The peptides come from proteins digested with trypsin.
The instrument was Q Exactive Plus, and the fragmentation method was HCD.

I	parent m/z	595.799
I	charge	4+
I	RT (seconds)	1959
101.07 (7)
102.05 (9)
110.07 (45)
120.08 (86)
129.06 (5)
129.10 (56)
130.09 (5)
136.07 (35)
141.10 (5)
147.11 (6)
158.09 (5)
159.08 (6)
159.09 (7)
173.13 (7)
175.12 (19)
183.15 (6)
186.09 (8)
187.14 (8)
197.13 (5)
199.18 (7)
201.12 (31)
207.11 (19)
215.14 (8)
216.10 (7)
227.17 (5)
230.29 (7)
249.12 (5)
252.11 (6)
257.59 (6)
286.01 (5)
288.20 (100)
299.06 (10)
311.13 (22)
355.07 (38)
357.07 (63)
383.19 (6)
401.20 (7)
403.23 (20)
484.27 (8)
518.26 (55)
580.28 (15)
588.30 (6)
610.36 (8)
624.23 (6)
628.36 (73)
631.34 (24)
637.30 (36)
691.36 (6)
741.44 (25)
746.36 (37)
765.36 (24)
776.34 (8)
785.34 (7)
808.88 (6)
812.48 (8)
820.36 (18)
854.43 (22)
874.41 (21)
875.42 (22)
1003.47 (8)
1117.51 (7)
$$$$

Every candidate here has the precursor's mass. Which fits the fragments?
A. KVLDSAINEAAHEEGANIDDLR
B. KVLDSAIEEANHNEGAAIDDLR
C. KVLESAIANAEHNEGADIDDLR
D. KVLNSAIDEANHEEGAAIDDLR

Final answer: C, KVLESAIANAEHNEGADIDDLR.

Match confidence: confident, 99%
Interpreted peaks: 101.07 internal GA-28; 102.05 imm E; 110.07 imm H; 129.06 internal GA; 158.09 y1-17; 159.08 internal SA; 175.12 y1; 186.09 internal AN; 252.11 internal HN; 288.20 y2; 401.20 internal LESA; 403.23 y3; 518.26 y4; 610.36 b6-18; 628.36 b6; 631.34 y5; 741.44 b7; 746.36 y6; 776.34 y14-17^2; 812.48 b8; 820.36 y15^2; 874.41 y8; 875.42 b17^2; 1003.47 y9; 1117.51 y10